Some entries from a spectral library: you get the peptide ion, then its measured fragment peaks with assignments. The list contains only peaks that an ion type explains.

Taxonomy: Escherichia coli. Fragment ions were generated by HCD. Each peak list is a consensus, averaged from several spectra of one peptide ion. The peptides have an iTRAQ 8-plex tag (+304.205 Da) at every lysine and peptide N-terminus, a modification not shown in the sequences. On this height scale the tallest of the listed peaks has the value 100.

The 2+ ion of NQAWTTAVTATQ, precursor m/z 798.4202
147.077	100 y1
618.352	79 b3
248.125	79 y2
130.051	61 y1-17
159.093	45 W immonium
804.431	37 b4
1077.567	33 b7
145.100	31 internal TA-28
173.093	30 internal TA
547.315	29 b2
230.115	25 y2-18
419.255	24 b1
305.211	23 intact tag
530.282	22 b2-17
301.153	21 y3-18
1006.524	19 b6
905.481	19 b5
988.515	18 b6-18
101.072	15 Q immonium
1059.547	15 b7-18
776.433	14 a4
Chance of being right: 99%

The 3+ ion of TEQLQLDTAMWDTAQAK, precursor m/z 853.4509
159.092	100 W immonium
451.317	65 y1
904.505	64 b5
522.354	49 y2
663.361	49 b3
776.446	37 b4
937.527	24 y6
101.072	23 Q immonium
650.414	22 y3
1304.703	22 b9
104.054	21 M immonium
535.302	21 b2
721.451	21 y4
1435.746	19 b10
305.211	19 intact tag
1132.617	19 b7
822.500	18 y5
1017.589	17 b6
633.391	16 y3-17
217.083	15 internal DT
1123.606	14 y7
242.151	13 internal QL
199.072	12 internal DT-18
406.259	12 b1
Chance of being right: 99%